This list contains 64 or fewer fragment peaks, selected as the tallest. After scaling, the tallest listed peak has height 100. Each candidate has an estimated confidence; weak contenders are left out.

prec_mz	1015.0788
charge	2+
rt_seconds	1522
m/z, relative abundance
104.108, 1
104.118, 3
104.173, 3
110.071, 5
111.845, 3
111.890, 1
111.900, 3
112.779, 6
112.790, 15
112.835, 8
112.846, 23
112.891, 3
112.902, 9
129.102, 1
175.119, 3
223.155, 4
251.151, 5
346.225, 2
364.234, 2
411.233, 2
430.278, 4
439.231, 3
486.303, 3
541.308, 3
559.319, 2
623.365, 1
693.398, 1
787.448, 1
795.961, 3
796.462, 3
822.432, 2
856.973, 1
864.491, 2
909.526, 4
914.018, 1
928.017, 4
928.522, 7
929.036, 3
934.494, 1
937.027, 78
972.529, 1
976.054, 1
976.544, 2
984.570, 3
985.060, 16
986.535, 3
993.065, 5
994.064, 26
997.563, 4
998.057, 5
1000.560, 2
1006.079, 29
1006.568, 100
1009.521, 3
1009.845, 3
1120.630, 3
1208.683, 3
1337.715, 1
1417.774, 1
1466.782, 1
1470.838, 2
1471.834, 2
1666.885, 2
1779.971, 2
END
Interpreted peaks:
175.119 y1
430.278 y4
559.319 y5
909.526 y8
795.961 y14(2+)
864.491 y15(2+)
439.231 b4
1120.630 b10
1470.838 b13
856.973 b15(2+)
928.017 b17(2+)
541.308 y5-H2O
787.448 y14-NH3(2+)
411.233 a4
1006.079 precursor-H2O(2+)
1006.568 precursor-NH3(2+)
110.071 Imm-H
796.462 y14(2+) 13C
928.522 b17(2+) 13C
1471.834 b13 13C
Best candidate: STLHPFPALRPPRELAAR (0.90)
Molecular formula: C92H149N29O23 | Precursor mass error: +2.4 ppm | Matched intensity: 40% | Bonds covered: 7 of 17 | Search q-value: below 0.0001 | Organism: Akkermansia muciniphila | Precursor neutral mass: 2028.143 Da

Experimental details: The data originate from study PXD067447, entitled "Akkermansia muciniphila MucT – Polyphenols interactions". Sampled organism(s): Akkermansia muciniphila ATCC BAA-835. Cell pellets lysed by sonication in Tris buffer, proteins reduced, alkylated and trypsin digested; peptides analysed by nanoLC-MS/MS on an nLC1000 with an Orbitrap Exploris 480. Sample conditions: strain: MucT (ATCC BAA-835); material: cells; medium: basal medium; treatment: vehicle control; time: 21 h. The proteins underwent trypsin digestion. The spectra come from Orbitrap Exploris 480, and fragmentation was by HCD.